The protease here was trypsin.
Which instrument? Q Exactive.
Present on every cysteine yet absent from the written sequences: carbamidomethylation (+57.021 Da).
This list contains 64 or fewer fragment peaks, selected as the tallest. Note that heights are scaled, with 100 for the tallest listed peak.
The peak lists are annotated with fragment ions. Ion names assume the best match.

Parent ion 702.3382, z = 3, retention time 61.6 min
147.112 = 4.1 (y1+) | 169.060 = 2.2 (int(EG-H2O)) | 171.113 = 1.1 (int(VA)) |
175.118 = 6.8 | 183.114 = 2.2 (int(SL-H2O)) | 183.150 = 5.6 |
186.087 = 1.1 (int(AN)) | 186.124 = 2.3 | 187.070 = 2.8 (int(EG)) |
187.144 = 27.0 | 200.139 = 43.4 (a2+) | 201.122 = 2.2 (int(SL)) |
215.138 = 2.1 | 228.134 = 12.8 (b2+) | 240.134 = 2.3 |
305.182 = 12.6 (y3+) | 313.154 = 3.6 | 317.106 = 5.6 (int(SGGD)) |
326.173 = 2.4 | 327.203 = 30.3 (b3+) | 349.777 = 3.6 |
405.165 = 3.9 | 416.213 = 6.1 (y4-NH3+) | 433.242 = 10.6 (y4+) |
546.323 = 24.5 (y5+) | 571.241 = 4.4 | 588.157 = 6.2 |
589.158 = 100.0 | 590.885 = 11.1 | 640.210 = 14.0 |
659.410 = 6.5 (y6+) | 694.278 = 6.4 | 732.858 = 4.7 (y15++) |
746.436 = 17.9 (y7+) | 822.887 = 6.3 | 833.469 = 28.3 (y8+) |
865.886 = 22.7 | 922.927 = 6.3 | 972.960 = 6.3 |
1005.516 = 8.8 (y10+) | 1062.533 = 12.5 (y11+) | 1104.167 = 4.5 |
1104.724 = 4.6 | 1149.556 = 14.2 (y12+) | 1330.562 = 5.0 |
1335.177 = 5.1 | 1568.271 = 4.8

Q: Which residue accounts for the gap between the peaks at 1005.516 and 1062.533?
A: The spacing comes out at 57.017. That corresponds to glycine (G), residue mass 57.021.

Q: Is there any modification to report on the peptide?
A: No reportable modification.

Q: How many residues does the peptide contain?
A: Peptide length = 21 residues.

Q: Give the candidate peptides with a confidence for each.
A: NLVANEEGESGGDSSLLQGTK (very high)

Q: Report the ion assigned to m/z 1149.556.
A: m/z 1149.556 is labelled y12+, which refers to the last 12 residues (SGGDSSLLQGTK), charge 1+.

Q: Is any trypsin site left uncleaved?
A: No missed cleavages.

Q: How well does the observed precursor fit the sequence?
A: We calculate m/z 702.3379, so the error is +0.4 ppm.

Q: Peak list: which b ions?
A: b2 and b3.